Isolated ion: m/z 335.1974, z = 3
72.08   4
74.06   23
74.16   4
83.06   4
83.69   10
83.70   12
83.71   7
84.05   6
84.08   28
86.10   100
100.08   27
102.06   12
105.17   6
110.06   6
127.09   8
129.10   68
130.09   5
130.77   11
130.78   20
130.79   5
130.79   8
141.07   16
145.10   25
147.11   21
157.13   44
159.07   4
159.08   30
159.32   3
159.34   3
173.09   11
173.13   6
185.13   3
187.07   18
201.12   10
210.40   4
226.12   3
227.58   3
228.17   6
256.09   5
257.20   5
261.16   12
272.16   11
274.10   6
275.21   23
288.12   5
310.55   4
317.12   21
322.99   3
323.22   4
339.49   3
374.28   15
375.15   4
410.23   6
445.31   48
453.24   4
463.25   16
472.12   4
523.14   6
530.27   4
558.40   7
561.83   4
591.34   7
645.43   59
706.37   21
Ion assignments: y1 +K at 147.11, y1++ at 74.06, y2 +K at 275.21, y3 +V at 374.28, y4 +A at 445.31, y5 +I at 558.40, y6 +S at 645.43, y6++ at 323.22, b2 +AT at 173.09, y1-H2O at 129.10, y1-NH3 at 130.09, y2-H2O at 257.20, a2 at 145.10, int. GES-H2O at 256.09, int. SIA at 272.16, int. GES at 274.10, int. TGE at 288.12, int. TGES at 375.15, immonium V at 72.08, immonium E-H2O at 84.05, immonium K-NH3 at 84.08, immonium L/I at 86.10, immonium E at 102.06
Proposed peptide: ATGESIAVKK, probability 0.99
Modifications: none; Monoisotopic mass: 1002.5710 Da; Backbone bonds with an ion: 7 of 9; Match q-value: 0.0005; From protein: Protein artemis (DCLRE1C, Q96SD1); Species: Homo sapiens; Observed mass: 1002.570 Da

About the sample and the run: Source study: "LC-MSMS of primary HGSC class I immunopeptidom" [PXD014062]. Species of origin: Homo sapiens. The sample: material: ovarian tumor tissue; clinical group: high-grade serous ovarian carcinoma; extract: MHC class I immunoprecipitated peptides (W6/32). No protease was added before measurement. Acquisition was done on Q Exactive HF.